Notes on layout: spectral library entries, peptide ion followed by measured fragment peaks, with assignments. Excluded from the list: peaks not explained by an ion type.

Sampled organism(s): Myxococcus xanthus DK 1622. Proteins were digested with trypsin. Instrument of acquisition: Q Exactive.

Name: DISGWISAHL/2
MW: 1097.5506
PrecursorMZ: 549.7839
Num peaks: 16
86.097 49 imm L/I
110.072 12 imm H
159.076 4 int SA
159.092 18 imm W
201.123 100 a_2
209.103 4 int AH
229.119 15 b_2
251.151 3 y_2-H2O
269.161 23 y_2
331.141 5 int SGW
340.199 6 y_3
409.218 4 y_4-H2O
427.230 15 y_4
540.316 8 y_5
726.393 3 y_6
870.444 13 y_8
Estimated probability: 99%

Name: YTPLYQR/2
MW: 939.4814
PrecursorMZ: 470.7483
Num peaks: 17
70.066 100 imm P
74.061 8 imm T
84.045 7 imm Q-NH3
86.097 70 imm L/I
112.087 4 imm R-NH3
136.076 83 imm Y
175.119 28 y_1
183.149 39 int PL-CO
211.144 19 int PL
237.123 69 a_2
265.118 17 b_2
303.178 7 y_2
338.692 68 y_5(2+)
466.241 53 y_3
579.326 38 y_4
659.353 5 y_5-NH3
676.378 95 y_5
Estimated probability: 99%

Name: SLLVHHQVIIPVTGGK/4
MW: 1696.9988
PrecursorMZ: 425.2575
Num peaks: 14
129.102 70 y_1-H2O
130.086 26 y_1-NH3
147.113 41 y_1
173.129 60 a_2
186.123 15 y_2-H2O
201.123 23 b_2
204.134 49 y_2
261.156 45 y_3
362.203 100 y_4
408.230 46 b_7(2+)
457.764 86 b_8(2+)
514.307 53 b_9(2+)
558.325 32 y_6
914.517 17 b_8
Estimated probability: 99%

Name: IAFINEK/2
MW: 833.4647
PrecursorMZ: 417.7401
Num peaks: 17
84.081 5 imm K-NH3
86.097 100 imm L/I
120.081 28 imm F
129.102 9 y_1-H2O
130.086 3 y_1-NH3
147.113 8 y_1
157.134 21 a_2
185.128 11 b_2
219.114 3 int AF
244.092 3 int NE
258.145 2 y_2-H2O
276.155 4 y_2
373.170 3 y_3-NH3
390.198 10 y_3
503.283 5 y_4
650.351 10 y_5
721.387 10 y_6
Estimated probability: 99%

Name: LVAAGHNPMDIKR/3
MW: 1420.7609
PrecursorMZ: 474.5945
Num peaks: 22
104.053 7 imm M
110.072 25 imm H
143.118 28 int VA-CO
167.093 9 int GH-CO
171.113 9 int VA
175.119 44 y_1
185.165 100 a_2
195.088 14 int GH
213.160 27 b_2
252.109 12 int HN
309.131 7 int GHN
337.162 14 int AAGH
416.298 15 y_3
505.764 7 y_8(2+)
534.274 8 y_9(2+)
569.794 10 y_10(2+)
596.802 7 y_11-NH3(2+)
605.312 37 y_11(2+)
654.845 7 y_12(2+)
759.418 58 y_6
856.435 7 y_7-NH3
873.460 28 y_7
Estimated probability: 99%

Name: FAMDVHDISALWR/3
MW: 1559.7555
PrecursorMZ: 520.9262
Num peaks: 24
110.072 23 imm H
120.081 100 imm F
158.093 1 y_1-NH3
159.092 3 imm W
175.090 3 int AM-CO
175.119 7 y_1
191.118 22 a_2
203.085 2 int AM
219.113 8 b_2
237.134 4 int VH
247.075 6 int MD
253.092 5 int HD
318.111 6 int AMD
352.161 3 int DVH
499.264 11 y_8(2+)
545.317 2 y_4
548.799 3 y_9(2+)
606.316 1 y_10(2+)
632.353 11 y_5
671.829 5 y_11(2+)
707.352 3 y_12(2+)
745.436 11 y_6
860.463 21 y_7
997.516 8 y_8
Estimated probability: 99%